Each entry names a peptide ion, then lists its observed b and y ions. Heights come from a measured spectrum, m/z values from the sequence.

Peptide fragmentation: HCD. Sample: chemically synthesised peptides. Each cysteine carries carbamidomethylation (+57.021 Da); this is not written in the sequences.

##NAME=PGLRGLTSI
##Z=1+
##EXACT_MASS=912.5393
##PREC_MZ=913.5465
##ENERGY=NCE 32
- 155.08 : 217 <b2+>
- 268.17 : 330 <b3+>
- 424.27 : 999 <b4+>
- 481.29 : 141 <b5+>
- 594.37 : 148 <b6+>
- 646.39 : 168 <y6+>
- 782.45 : 344 <b8+>

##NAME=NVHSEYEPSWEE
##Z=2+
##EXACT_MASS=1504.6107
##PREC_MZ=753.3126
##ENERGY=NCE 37
- 148.06 : 402 <y1+>
- 277.10 : 130 <y2+>
- 351.18 : 645 <b3+>
- 430.18 : 40 <b7++>
- 438.21 : 357 <b4+>
- 463.18 : 120 <y3+>
- 567.25 : 498 <b5+>
- 647.27 : 152 <y5+>
- 730.32 : 562 <b6+>
- 859.36 : 999 <b7+>
- 956.41 : 56 <b8+>
- 1043.44 : 157 <b9+>
- 1229.52 : 58 <b10+>

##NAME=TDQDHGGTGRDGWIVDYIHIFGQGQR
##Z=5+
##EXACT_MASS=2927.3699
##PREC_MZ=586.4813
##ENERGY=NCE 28
- 175.12 : 78 <y1+>
- 217.08 : 601 <b2+>
- 299.12 : 114 <b5++>
- 303.18 : 13 <y2+>
- 327.63 : 23 <b6++>
- 345.14 : 25 <b3+>
- 346.68 : 19 <y6++>
- 360.20 : 140 <y3+>
- 403.22 : 71 <y7++>
- 460.17 : 32 <b4+>
- 461.86 : 67 <b13+++>
- 471.75 : 658 <y8++>
- 478.25 : 91 <y12+++>
- 488.26 : 66 <y4+>
- 499.56 : 25 <b14+++>
- 515.94 : 14 <y13+++>
- 528.29 : 150 <y9++>
- 532.58 : 26 <b15+++>
- 545.28 : 482 <y5+>
- 570.92 : 61 <b16+++>
- 599.25 : 55 <b12++>
- 609.82 : 404 <y10++>
- 625.27 : 27 <b17+++>
- 667.34 : 999 <y11++>
- 706.36 : 85 <y18+++>
- 716.87 : 686 <y12++>
- 740.04 : 30 <y19+++>
- 748.83 : 563 <b14++>
- 759.05 : 93 <y20+++>
- 773.41 : 85 <y13++>
- 778.06 : 355 <y21+++>
- 798.36 : 31 <b15++>
- 805.43 : 481 <y7+>
- 823.74 : 89 <y22+++>
- 855.88 : 186 <b16++>
- 862.09 : 51 <y23+++>
- 937.41 : 126 <b17++>
- 942.49 : 181 <y8+>
- 993.95 : 49 <b18++>

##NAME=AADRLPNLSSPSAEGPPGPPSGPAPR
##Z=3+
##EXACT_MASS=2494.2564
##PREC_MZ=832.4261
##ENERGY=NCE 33
- 143.08 : 52 <b2+>
- 175.12 : 84 <y1+>
- 258.11 : 246 <b3+>
- 272.17 : 94 <y2+>
- 341.19 : 19 <y7++>
- 389.71 : 238 <y8++>
- 414.21 : 84 <b4+>
- 418.22 : 21 <y9++>
- 426.24 : 26 <b8++>
- 440.26 : 52 <y4+>
- 466.75 : 146 <y10++>
- 497.28 : 50 <y5+>
- 515.28 : 999 <y11++>
- 527.29 : 121 <b5+>
- 543.79 : 86 <y12++>
- 584.32 : 48 <y6+>
- 681.37 : 176 <y7+>
- 735.87 : 65 <y16++>
- 738.39 : 85 <b7+>
- 778.42 : 350 <y8+>
- 835.44 : 264 <y9+>
- 851.47 : 110 <b8+>
- 932.49 : 638 <y10+>
- 938.51 : 111 <b9+>
- 1025.54 : 305 <b10+>
- 1029.55 : 330 <y11+>
- 1086.57 : 323 <y12+>
- 1209.62 : 47 <b12+>
- 1215.61 : 101 <y13+>
- 1280.66 : 53 <b13+>
- 1373.68 : 42 <y15+>
- 1409.70 : 143 <b14+>
- 1466.72 : 251 <b15+>
- 1470.73 : 45 <y16+>

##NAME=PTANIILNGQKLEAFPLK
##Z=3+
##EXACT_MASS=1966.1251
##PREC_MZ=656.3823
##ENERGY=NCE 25
- 147.11 : 115 <y1+>
- 199.11 : 202 <b2+>
- 357.25 : 163 <y3+>
- 384.19 : 61 <b4+>
- 497.27 : 166 <b5+>
- 610.36 : 93 <b6+>
- 622.85 : 44 <y11++>
- 632.37 : 43 <b12++>
- 679.40 : 282 <y12++>
- 732.41 : 56 <b14++>
- 735.94 : 454 <y13++>
- 792.48 : 215 <y14++>
- 849.50 : 315 <y15++>
- 885.02 : 999 <y16++>
- 935.54 : 713 <y17++>

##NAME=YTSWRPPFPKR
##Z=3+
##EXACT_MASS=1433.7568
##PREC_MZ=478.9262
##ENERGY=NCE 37
- 175.12 : 758 <y1+>
- 200.64 : 24 <y3++>
- 265.12 : 93 <b2+>
- 303.21 : 23 <y2+>
- 322.70 : 37 <y5++>
- 371.22 : 171 <y6++>
- 400.27 : 224 <y3+>
- 449.27 : 80 <y7++>
- 542.31 : 151 <y8++>
- 547.34 : 36 <y4+>
- 585.83 : 999 <y9++>
- 636.35 : 723 <y10++>
- 644.39 : 144 <y5+>
- 741.44 : 814 <y6+>

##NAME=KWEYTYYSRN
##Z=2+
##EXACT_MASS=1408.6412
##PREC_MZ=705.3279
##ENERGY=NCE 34
- 133.06 : 35 <y1+>
- 289.16 : 44 <y2+>
- 315.18 : 218 <b2+>
- 376.19 : 143 <y3+>
- 444.22 : 173 <b3+>
- 539.26 : 200 <y4+>
- 607.29 : 52 <b4+>
- 639.30 : 34 <b9++>
- 702.32 : 317 <y5+>
- 708.34 : 20 <b5+>
- 803.37 : 518 <y6+>
- 871.40 : 20 <b6+>
- 966.43 : 699 <y7+>
- 1034.46 : 13 <b7+>
- 1095.47 : 999 <y8+>
- 1121.49 : 12 <b8+>
- 1281.55 : 254 <y9+>

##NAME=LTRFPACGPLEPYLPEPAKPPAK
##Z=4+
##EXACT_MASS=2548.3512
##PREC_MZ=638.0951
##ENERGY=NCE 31
- 147.11 : 352 <y1+>
- 186.12 : 41 <b3++>
- 215.14 : 139 <b2+>
- 306.20 : 63 <y6++>
- 308.18 : 83 <b5++>
- 312.18 : 107 <y9+++>
- 315.20 : 62 <y3+>
- 343.70 : 87 <b6++>
- 354.72 : 557 <y7++>
- 371.24 : 142 <b3+>
- 404.23 : 50 <y11+++>
- 412.26 : 823 <y4+>
- 423.72 : 78 <b7++>
- 436.58 : 448 <y12+++>
- 452.23 : 359 <b8++>
- 467.77 : 653 <y9++>
- 500.76 : 399 <b9++>
- 518.31 : 181 <b4+>
- 524.31 : 346 <y10++>
- 549.64 : 118 <y15+++>
- 557.30 : 186 <b10++>
- 605.85 : 66 <y11++>
- 611.39 : 242 <y6+>
- 615.36 : 608 <b5+>
- 621.82 : 442 <b11++>
- 654.37 : 958 <y12++>
- 670.34 : 89 <b12++>
- 686.40 : 402 <b6+>
- 708.44 : 819 <y7+>
- 713.37 : 139 <b19+++>
- 718.89 : 195 <y13++>
- 751.88 : 122 <b13++>
- 775.43 : 120 <y14++>
- 823.96 : 126 <y15++>
- 837.48 : 76 <y8+>
- 846.43 : 290 <b7+>
- 852.47 : 114 <y16++>
- 903.45 : 508 <b8+>
- 934.54 : 999 <y9+>
- 1047.62 : 91 <y10+>
- 1113.59 : 58 <b10+>
- 1242.63 : 168 <b11+>
- 1307.74 : 115 <y12+>

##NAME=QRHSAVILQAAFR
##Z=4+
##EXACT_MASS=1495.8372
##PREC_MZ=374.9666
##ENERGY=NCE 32
- 175.12 : 585 <y1+>
- 255.13 : 115 <b4++>
- 285.17 : 21 <b2+>
- 290.65 : 639 <b5++>
- 322.19 : 426 <y2+>
- 340.19 : 999 <b6++>
- 393.22 : 561 <y3+>
- 396.73 : 444 <b7++>
- 422.23 : 30 <b3+>
- 453.27 : 90 <b8++>
- 464.26 : 875 <y4+>
- 580.30 : 455 <b5+>
- 592.32 : 139 <y5+>
- 679.36 : 989 <b6+>
- 792.45 : 383 <b7+>
- 905.53 : 39 <b8+>

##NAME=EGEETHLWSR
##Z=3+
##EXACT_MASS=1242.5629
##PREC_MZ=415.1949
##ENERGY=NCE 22
- 175.12 : 14 <y1+>
- 187.07 : 56 <b2+>
- 224.62 : 7 <y3++>
- 262.15 : 146 <y2+>
- 281.16 : 35 <y4++>
- 316.11 : 10 <b3+>
- 349.69 : 265 <y5++>
- 400.21 : 999 <y6++>
- 448.23 : 222 <y3+>
- 464.74 : 597 <y7++>
- 529.26 : 204 <y8++>
- 557.77 : 221 <y9++>
- 561.31 : 169 <y4+>
- 698.37 : 18 <y5+>

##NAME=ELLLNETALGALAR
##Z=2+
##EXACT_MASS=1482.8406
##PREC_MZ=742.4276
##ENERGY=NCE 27
- 175.12 : 76 <y1+>
- 243.13 : 597 <b2+>
- 246.16 : 85 <y2+>
- 356.22 : 568 <b3+>
- 359.24 : 115 <y3+>
- 430.28 : 70 <y4+>
- 469.30 : 78 <b4+>
- 487.30 : 405 <y5+>
- 508.28 : 33 <y10++>
- 564.82 : 71 <y11++>
- 583.34 : 47 <b5+>
- 600.38 : 267 <y6+>
- 621.36 : 83 <y12++>
- 671.42 : 288 <y7+>
- 712.39 : 76 <b6+>
- 772.47 : 517 <y8+>
- 884.47 : 54 <b8+>
- 901.51 : 378 <y9+>
- 997.56 : 51 <b9+>
- 1015.55 : 999 <y10+>
- 1128.64 : 519 <y11+>
- 1241.72 : 105 <y12+>

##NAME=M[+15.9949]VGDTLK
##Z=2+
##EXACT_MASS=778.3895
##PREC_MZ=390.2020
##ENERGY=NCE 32
- 147.11 : 999 <y1+>
- 247.11 : 199 <b2+>
- 260.20 : 481 <y2+>
- 361.24 : 422 <y3+>
- 419.16 : 37 <b4+>
- 476.27 : 37 <y4+>
- 520.21 : 49 <b5+>
- 533.29 : 960 <y5+>
- 632.36 : 238 <y6+>

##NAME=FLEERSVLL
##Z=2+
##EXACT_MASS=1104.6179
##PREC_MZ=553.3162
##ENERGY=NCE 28
- 132.10 : 165 <y1+>
- 245.19 : 224 <y2+>
- 261.16 : 188 <b2+>
- 381.69 : 25 <b6++>
- 390.20 : 21 <b3+>
- 431.23 : 83 <b7++>
- 479.78 : 10 <y8++>
- 487.77 : 42 <b8++>
- 587.39 : 42 <y5+>
- 675.35 : 24 <b5+>
- 716.43 : 147 <y6+>
- 762.38 : 70 <b6+>
- 845.47 : 999 <y7+>
- 861.45 : 681 <b7+>
- 958.56 : 176 <y8+>
- 974.53 : 325 <b8+>